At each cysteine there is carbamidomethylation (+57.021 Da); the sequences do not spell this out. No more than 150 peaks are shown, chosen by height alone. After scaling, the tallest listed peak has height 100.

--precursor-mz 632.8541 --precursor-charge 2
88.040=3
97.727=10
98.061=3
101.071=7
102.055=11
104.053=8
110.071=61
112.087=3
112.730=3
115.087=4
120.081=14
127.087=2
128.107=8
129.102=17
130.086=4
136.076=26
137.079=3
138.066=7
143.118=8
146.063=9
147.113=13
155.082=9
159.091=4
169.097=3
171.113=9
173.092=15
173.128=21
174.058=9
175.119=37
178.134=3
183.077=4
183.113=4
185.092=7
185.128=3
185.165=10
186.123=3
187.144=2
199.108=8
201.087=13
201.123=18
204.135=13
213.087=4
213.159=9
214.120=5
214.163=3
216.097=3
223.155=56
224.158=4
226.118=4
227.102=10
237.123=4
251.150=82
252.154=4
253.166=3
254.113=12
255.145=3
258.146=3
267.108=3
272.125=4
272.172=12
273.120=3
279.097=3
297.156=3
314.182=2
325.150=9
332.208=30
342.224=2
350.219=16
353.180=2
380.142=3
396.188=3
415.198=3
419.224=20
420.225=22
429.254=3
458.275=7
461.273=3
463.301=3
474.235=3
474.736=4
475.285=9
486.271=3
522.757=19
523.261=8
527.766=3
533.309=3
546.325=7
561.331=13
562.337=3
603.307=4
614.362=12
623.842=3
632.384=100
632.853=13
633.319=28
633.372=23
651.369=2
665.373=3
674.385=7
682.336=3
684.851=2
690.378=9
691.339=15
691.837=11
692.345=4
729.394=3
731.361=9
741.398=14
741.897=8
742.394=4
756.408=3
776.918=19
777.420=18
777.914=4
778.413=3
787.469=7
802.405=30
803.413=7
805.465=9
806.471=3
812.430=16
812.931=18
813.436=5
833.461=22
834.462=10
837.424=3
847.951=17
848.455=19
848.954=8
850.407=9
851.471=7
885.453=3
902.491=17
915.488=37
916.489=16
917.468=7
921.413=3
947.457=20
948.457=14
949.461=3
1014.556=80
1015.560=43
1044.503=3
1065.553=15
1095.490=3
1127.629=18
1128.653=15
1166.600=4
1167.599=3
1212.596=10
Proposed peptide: HLVIAQELADR
Probability correct: 99%
Modifications: none
Elemental formula: C55H93N17O17
Calculated monoisotopic mass: 1263.6935 Da
Intensity explained: 34%
Precursor neutral mass: 1263.694 Da
Marked peaks:
88.040,imm. D
101.071,imm. Q
102.055,imm. E
110.071,imm. H
112.087,imm. R-NH3
175.119,y1
223.155,a2
224.158,a2 isotope
251.150,b2
252.154,b2 isotope
273.120,y2-NH3
332.208,b3-H2O
350.219,b3
463.301,b4
603.307,y5
623.842,precursor-H2O++
632.853,precursor++
731.361,y6
802.405,y7
803.413,y7 isotope
915.488,y8
916.489,y8 isotope
1014.556,y9
1015.560,y9 isotope
1127.629,y10
Looks chimeric with: VTYDIQASLQK [z=2] - y1 147.113, b2 201.123, y4 475.285, y5 546.325, y6 674.385, y7 787.469, y8 902.491, y9 1065.553, y10 1166.600

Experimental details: Species: Mus musculus. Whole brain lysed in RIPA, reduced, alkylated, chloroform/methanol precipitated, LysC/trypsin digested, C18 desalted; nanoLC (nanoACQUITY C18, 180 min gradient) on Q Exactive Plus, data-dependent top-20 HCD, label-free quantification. Proteins were proteolysed with trypsin. Spectra were recorded on Q Exactive Plus using HCD fragmentation.